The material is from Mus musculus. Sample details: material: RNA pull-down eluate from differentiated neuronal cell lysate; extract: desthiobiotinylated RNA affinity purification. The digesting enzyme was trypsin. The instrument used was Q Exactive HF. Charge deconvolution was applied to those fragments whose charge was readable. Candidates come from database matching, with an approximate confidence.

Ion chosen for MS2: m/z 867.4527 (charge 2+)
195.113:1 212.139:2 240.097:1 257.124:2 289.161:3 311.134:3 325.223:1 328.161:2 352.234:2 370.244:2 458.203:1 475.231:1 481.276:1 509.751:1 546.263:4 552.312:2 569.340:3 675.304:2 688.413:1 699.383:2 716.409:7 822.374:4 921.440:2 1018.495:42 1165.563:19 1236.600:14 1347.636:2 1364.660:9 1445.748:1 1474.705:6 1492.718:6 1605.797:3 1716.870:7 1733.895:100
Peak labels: y3 +GGR at 289.161 | y6 +GAE at 546.263 | y7 +E at 675.304 | y8 +F at 822.374 | y9 +V at 921.440 | y10 +P at 1018.495 | y10^2+ at 509.751 | y11 +F at 1165.563 | y12 +A at 1236.600 | y13 +Q at 1364.660 | y14 +Q at 1492.718 | y15 +I at 1605.797 | b3 +KIQ at 370.244 | b5 +QA at 569.340 | b6 +F at 716.409 | b13 at 1445.748 | y13-NH3 at 1347.636 | y14-H2O at 1474.705 | b3-H2O at 352.234 | b4-NH3 at 481.276 | b5-NH3 at 552.312 | b6-NH3 at 699.383 | a6 at 688.413 | prec at 1733.895 | QQ internal at 257.124 | QQA internal at 328.161 | QQAF internal at 475.231
Call: KIQQAFPVFEGAEGGR
Reliability: confident, 99%
Molecular formula: C78H120N22O23 | Calculated monoisotopic mass: 1732.8897 Da | Precursor error: +0.7 ppm | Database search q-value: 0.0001 | Observed mass: 1732.891 Da